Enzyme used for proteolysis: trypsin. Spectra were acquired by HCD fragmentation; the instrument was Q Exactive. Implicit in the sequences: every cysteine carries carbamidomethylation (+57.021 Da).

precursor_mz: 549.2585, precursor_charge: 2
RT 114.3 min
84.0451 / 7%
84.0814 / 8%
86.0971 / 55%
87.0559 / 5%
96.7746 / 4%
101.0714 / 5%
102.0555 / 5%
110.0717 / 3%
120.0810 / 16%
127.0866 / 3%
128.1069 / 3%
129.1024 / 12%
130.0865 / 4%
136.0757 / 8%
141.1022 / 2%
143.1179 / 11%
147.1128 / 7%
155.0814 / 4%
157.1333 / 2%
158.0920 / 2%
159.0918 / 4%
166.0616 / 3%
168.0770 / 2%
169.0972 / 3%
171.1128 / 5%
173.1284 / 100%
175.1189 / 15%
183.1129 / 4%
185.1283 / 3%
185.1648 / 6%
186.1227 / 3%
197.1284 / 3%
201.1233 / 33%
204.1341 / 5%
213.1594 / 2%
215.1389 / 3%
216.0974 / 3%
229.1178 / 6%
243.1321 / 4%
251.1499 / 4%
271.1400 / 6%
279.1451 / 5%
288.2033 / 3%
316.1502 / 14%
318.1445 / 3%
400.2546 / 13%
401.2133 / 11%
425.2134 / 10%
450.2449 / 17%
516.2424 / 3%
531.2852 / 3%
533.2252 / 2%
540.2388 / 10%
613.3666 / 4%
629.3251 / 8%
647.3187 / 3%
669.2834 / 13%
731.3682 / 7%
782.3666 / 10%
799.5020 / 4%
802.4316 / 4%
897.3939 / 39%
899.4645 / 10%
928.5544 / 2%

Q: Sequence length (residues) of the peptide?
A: It has 9 residues.

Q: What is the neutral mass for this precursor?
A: 1096.502 Da = 2 × (m/z − 1.00728).

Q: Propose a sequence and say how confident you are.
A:
- SIDLEDYSR [0.99]

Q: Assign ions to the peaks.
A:
  173.1284 a2
  86.0971 immonium L/I
  897.3939 y7
  201.1233 b2
  175.1189 y1
  316.1502 b3
  669.2834 y5
  782.3666 y6
  540.2388 y4
  425.2134 y3
  136.0757 immonium Y
  84.0451 immonium E-18
  229.1178 int(ID)
  102.0555 immonium E
  243.1321 int(LE)
  183.1129 b2-18
  215.1389 int(LE-28)
  158.0920 y1-17

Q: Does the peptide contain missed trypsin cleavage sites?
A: Zero missed sites.

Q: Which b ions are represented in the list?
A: b2 and b3.

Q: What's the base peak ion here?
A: m/z 173.1284: a2, the first 2 residues (SI), charge 1+, minus CO.

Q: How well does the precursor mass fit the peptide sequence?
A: Referenced to the computed m/z of 549.2591, the error is -1.1 ppm.